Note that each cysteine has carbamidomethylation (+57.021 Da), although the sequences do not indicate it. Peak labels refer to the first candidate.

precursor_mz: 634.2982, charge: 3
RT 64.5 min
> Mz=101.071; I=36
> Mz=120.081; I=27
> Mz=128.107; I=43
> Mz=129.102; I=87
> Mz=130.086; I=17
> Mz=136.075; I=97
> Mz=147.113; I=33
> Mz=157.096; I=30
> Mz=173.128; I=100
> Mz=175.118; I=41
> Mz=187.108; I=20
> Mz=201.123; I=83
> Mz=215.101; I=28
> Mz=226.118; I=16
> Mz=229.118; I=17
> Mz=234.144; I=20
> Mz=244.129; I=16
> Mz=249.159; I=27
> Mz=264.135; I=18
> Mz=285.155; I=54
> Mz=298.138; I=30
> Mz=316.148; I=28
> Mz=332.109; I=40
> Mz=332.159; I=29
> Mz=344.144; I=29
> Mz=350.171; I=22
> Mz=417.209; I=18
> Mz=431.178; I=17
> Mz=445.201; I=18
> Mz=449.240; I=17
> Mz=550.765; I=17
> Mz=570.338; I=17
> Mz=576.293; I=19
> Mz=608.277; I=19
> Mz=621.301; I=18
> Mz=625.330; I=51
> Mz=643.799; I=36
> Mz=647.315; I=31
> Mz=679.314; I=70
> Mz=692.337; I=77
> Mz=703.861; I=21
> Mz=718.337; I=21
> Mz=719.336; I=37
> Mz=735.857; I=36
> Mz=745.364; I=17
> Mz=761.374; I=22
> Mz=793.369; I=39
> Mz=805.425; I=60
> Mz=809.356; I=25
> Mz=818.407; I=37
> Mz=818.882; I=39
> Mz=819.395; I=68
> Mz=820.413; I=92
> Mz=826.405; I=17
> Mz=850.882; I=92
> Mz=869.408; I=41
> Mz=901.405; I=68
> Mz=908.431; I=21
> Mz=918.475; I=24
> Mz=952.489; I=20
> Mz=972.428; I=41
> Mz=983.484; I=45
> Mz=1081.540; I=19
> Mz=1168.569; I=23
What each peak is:
m/z 175.118: y1
m/z 809.356: y6
m/z 972.428: y7
m/z 550.765: y8^2
m/z 608.277: y9^2
m/z 643.799: y10^2
m/z 679.314: y11^2
m/z 735.857: y12^2
m/z 793.369: y13^2
m/z 850.882: y14^2
m/z 901.405: y15^2
m/z 201.123: b2
m/z 316.148: b3
m/z 431.178: b4
m/z 745.364: y6-CH4SO
m/z 908.431: y7-CH4SO
m/z 647.315: y11-CH4SO^2
m/z 703.861: y12-CH4SO^2
m/z 761.374: y13-CH4SO^2
m/z 818.882: y14-CH4SO^2
m/z 869.408: y15-CH4SO^2
m/z 298.138: b3-H2O
m/z 173.128: a2
m/z 332.109: internal TDD
m/z 344.144: internal DDL
m/z 101.071: imm. Q
m/z 136.075: imm. Y
Shortlist:
1. VTDDLAADKYEQM[+15.9949]VMR - 0.75
2. VTDDLAADKYEQMVM[+15.9949]R - 0.25
Localization is not certain.
Precursor neutral mass: 1899.873 Da

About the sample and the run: The analysed material came from Marchantia polymorpha. Experimental condition: run type: fraction series; material: thallus with rhizoids; pooled conditions: Tak-1, Tak-2, Mpfer-1, Mpmri-1; extract: strong cation exchange fractionation; fraction: SCX fraction 6. Protein cleavage by trypsin. The peptide ions were fragmented by HCD; the mass spectrometer was Q Exactive Plus.